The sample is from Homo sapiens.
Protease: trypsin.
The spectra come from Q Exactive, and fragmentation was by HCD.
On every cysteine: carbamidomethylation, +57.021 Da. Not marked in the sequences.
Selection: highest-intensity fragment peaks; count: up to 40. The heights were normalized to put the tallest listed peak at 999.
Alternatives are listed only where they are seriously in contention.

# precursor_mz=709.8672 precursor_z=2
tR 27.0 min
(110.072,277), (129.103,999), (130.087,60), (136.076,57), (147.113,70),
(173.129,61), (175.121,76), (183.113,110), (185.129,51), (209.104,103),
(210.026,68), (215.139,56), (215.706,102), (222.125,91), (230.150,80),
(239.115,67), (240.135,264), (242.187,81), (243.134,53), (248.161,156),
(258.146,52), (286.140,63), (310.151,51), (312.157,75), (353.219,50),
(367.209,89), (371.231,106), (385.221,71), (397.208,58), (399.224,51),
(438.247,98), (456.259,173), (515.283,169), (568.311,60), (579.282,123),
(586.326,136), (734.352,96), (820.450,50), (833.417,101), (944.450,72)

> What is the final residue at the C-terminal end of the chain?
Lysine, symbol K.

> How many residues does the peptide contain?
12 residues long.

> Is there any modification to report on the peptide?
No.

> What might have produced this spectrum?
LSEKQVYDAHTK, 0.99

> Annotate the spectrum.
y1-H2O (129.103) | immonium H (110.072) | y4 (456.259) | y2 (248.161) | b5 (586.326) | b2-H2O (183.113) | y7 (833.417) | y4-H2O (438.247) | y6 (734.352) | y3-H2O (367.209) | y2-H2O (230.150) | b3-H2O (312.157) | y8-NH3 (944.450) | y3 (385.221) | y1 (147.113) | a2 (173.129) | b5-H2O (568.311) | y1-NH3 (130.087) | immonium Y (136.076) | int(AHT) (310.151)

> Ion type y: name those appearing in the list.
y1, y2, y3, y4, y6 and y7.

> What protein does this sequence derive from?
Caveolin-1 (CAV1, Q03135), residues 36 to 47.

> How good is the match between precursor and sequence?
Expected m/z 709.8673; deviation -0.2 ppm.

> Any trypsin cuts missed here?
The peptide has 1, after K4.